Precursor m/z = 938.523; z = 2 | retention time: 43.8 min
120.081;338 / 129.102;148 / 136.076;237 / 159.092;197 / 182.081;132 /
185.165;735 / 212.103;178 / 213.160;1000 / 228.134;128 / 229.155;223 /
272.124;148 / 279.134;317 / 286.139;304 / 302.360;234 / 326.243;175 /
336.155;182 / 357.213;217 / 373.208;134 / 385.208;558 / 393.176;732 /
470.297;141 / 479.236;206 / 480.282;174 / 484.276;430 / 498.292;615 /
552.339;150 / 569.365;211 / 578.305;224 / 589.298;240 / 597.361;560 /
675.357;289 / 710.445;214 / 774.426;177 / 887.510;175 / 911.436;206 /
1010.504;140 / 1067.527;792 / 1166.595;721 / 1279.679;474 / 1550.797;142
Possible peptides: {"IVLGDVIVGVNAHPVPNY": "confident"}
Theoretical neutral mass: 1875.0254 Da; Explained intensity: 70%; Precursor neutral mass: 1875.031 Da; Termini: one end was not made by the enzyme
Identified fragments:
182.081 y1 +Y
393.176 y3 +PN
589.298 y5 +PV
911.436 y8 +NAH
1010.504 y9 +V
1067.527 y10 +G
1166.595 y11 +V
1279.679 y12 +I
1550.797 y15 +GDV
213.160 b2 +IV
326.243 b3 +L
498.292 b5 +GD
597.361 b6 +V
710.445 b7 +I
480.282 b5-18
185.165 a2
470.297 a5
569.365 a6
212.103 int(PN)
272.124 int(GDV)
286.139 int(LGD)
385.208 int(VLGD)
136.076 immonium Y

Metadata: organism=Legionella pneumophila. Enzymatic digestion was performed using trypsin. MS/MS on Q Exactive, fragmentation by HCD.